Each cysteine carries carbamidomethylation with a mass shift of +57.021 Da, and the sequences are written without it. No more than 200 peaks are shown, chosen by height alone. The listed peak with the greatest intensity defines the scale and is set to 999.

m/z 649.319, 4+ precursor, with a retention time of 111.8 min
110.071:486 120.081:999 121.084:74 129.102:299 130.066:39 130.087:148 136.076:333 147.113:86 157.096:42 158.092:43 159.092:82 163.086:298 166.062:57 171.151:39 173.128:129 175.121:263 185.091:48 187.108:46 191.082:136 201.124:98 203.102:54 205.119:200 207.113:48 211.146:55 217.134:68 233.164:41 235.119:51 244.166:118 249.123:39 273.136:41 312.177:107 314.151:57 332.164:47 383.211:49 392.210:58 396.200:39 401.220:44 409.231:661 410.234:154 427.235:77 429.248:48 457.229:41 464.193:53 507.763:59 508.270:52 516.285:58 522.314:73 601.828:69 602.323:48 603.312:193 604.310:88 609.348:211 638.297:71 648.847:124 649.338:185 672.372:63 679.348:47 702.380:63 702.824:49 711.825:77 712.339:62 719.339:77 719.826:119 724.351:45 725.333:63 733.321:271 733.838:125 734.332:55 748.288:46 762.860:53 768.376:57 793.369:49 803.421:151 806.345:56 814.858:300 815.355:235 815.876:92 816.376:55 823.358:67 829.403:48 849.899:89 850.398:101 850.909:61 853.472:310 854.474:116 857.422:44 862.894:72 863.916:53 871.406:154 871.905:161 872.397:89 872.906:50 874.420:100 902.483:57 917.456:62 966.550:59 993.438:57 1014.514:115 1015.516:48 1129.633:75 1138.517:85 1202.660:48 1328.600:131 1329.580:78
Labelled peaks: y1 at 175.121, y2 at 312.177, y3 at 409.231, y3²⁺ at 205.119, y4 at 522.314, y5 at 609.348, y7 at 853.472, y7²⁺ at 427.235, y8 at 966.550, y9 at 1129.633, b1 at 191.082, b5 at 724.351, b10 at 1328.600, b11²⁺ at 733.321, b12²⁺ at 814.858, b13²⁺ at 871.406, y1-NH3 at 158.092, y3-NH3 at 392.210, b12-NH3²⁺ at 806.345, b13-NH3²⁺ at 862.894, a1 at 163.086, int. SL-CO at 173.128, int. SL at 201.124, int. LP at 211.146, int. PH at 235.119, int. FT at 249.123, int. PFS-H2O at 314.151, int. PFS at 332.164, int. YHY at 464.193, immonium H at 110.071, immonium F at 120.081, immonium Y at 136.076, immonium F M+1 at 121.084, y3 M+1 at 410.234, b12²⁺ M+1 at 815.355, y7 M+1 at 854.474, b13²⁺ M+1 at 871.905
Top hit: (carb)-FFTREPQDTYHYLPFSLPHR
Estimated confidence: 0.90
Mods: carbamylation on the N-terminus
Share of listed intensity explained: 57%
Backbone bonds with an ion: 11 of 19
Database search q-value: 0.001
Observed mass: 2593.247 Da

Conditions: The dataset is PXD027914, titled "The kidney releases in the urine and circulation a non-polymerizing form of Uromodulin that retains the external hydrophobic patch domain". Origin (species): Homo sapiens. The sample: material: urine; method: Orbitrap Exploris 480, FAIMS 3 compensation voltages, 180 min gradient. Proteins were cut into peptides with trypsin. Fragmented by HCD.